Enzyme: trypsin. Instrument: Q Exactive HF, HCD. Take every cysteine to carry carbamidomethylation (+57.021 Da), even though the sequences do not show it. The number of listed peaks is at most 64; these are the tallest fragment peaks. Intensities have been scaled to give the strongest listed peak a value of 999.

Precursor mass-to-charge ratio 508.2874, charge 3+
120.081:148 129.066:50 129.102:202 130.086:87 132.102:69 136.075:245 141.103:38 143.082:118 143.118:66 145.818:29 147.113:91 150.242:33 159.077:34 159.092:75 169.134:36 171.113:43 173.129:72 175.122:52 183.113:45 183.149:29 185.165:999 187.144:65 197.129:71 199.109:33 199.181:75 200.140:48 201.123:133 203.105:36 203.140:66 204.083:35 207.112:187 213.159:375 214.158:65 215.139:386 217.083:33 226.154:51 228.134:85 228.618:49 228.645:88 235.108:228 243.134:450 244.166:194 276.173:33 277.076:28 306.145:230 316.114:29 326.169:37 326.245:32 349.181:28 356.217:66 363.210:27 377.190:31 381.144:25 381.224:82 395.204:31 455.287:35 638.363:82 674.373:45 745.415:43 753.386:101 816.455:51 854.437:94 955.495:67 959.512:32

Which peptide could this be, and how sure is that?
LVLEITTDGSIHPK 0.99

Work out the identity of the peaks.
129.102 (y1-H2O+) | 130.086 (y1-NH3+) | 147.113 (y1+) | 185.165 (a2+) | 213.159 (b2+) | 226.154 (y2-H2O+) | 244.166 (y2+) | 326.245 (b3+) | 356.217 (int LEI) | 381.224 (y3+) | 395.204 (int GSIH) | 455.287 (b4+) | 638.363 (y6+) | 753.386 (y7+) | 854.437 (y8+) | 955.495 (y9+)

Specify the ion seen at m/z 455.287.
The peak at m/z 455.287 comes from b4+, that is, the first 4 residues (LVLE), charge 1+.

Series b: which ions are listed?
b2, b3 and b4.